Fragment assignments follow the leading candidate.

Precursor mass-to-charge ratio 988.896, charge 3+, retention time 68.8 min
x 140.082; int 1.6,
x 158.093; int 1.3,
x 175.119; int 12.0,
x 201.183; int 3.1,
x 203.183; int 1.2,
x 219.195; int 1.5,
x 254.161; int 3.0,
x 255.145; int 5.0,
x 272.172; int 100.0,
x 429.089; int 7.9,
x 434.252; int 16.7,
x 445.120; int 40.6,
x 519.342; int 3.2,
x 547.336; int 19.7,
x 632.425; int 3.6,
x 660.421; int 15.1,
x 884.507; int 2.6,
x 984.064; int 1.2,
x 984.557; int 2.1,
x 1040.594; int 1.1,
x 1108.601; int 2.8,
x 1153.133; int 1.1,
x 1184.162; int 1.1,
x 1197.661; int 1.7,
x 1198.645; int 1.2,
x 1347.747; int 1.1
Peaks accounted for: 175.119 y1 +R, 272.172 y2 +P, 1197.661 y12, 1153.133 y22^2, 434.252 b1 +(itraq8)-E, 547.336 b2 +L, 660.421 b3 +I, 884.507 b13^2, 984.064 b15^2 +AQ, 1040.594 b16^2 +L, 158.093 y1-NH3, 254.161 y2-H2O, 255.145 y2-NH3, 1108.601 y11-H2O, 519.342 a2, 632.425 a3, 984.557 b15^2 13C, 1198.645 y12 13C
First choice: (itraq8)-ELIPAEEALRLLDAQLATGGIVDPR
How sure: 0.90
Modified residues: an iTRAQ 8-plex tag on the N-terminus
Monoisotopic mass: 2963.6598 Da
Matched intensity: 77%
Backbone bonds with an ion: 8 of 24
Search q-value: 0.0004
Source protein: Plectin (Plec, P30427)
Measured neutral mass: 2963.666 Da

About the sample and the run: Derived from Rattus rattus. Experimental condition: material: INS-1E insulinoma cells; strain: INS-1E. Cleavage enzyme: trypsin. The instrument in this experiment was LTQ Orbitrap Velos; ions were fragmented by HCD.